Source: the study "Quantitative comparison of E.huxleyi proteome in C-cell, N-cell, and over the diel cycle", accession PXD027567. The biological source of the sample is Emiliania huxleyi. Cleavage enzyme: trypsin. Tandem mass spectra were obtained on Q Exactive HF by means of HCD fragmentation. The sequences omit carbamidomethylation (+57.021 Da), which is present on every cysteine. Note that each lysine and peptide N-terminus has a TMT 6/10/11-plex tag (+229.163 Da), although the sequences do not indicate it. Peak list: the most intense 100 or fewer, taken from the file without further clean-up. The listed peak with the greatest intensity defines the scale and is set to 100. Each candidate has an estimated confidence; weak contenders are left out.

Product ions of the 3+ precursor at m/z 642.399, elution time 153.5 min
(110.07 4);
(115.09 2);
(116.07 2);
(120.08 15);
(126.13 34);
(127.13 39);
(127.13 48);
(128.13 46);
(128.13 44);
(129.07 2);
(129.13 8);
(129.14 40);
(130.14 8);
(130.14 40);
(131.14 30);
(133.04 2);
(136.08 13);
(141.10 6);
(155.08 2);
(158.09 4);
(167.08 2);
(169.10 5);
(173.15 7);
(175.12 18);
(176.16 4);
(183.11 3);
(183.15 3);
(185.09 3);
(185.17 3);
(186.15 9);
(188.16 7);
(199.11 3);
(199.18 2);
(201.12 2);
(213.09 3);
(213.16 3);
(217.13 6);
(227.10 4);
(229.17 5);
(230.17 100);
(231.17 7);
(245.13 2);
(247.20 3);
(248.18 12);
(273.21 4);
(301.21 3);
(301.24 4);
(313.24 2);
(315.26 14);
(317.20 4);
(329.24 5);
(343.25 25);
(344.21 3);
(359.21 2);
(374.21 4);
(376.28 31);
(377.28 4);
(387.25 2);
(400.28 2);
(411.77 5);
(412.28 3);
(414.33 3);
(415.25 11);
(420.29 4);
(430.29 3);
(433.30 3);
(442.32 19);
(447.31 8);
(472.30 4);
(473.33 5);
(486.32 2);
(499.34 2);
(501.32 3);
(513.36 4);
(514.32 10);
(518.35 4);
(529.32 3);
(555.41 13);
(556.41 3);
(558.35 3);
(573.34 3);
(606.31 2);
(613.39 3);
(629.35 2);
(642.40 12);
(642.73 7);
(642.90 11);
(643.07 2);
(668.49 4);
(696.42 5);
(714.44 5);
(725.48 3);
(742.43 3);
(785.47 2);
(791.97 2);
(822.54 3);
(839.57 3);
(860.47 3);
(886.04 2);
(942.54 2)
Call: LVLIGSNCPPLRK
Confidence: 98%
Chemical formula: C81[13C]8H155N21[15N]2O21S
Calculated monoisotopic mass: 1924.1698 Da
Share of listed intensity explained: 67%
Bond coverage: 6 of 12
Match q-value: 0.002
Neutral mass: 1924.175 Da
Order taken from the database: G5-C8, P9-R12
Matched peaks: 126.13 [reporter], 127.13 [reporter], 127.13 [reporter], 128.13 [reporter], 128.13 [reporter], 129.13 [reporter], 129.14 [reporter], 130.14 [reporter], 130.14 [reporter], 131.14 [reporter], 133.04 [imm(C(cam))], 230.17 [tag ion], 231.17 [tag ion M+1], 315.26 [a1], 343.25 [b1], 376.28 [y1], 377.28 [y1 M+1], 411.77 [y5-NH3 2+], 412.28 [y5-NH3 2+ M+1], 414.33 [a2], 420.29 [y5 2+], 442.32 [b2], 555.41 [b3], 556.41 [b3 M+1], 629.35 [y9 2+], 642.40 [p 3+], 642.73 [p 3+ M+1], 643.07 [p 3+ M+2], 668.49 [b4], 725.48 [y4-NH3], 742.43 [y11 2+], 791.97 [y12 2+], 822.54 [y5-NH3], 839.57 [y5]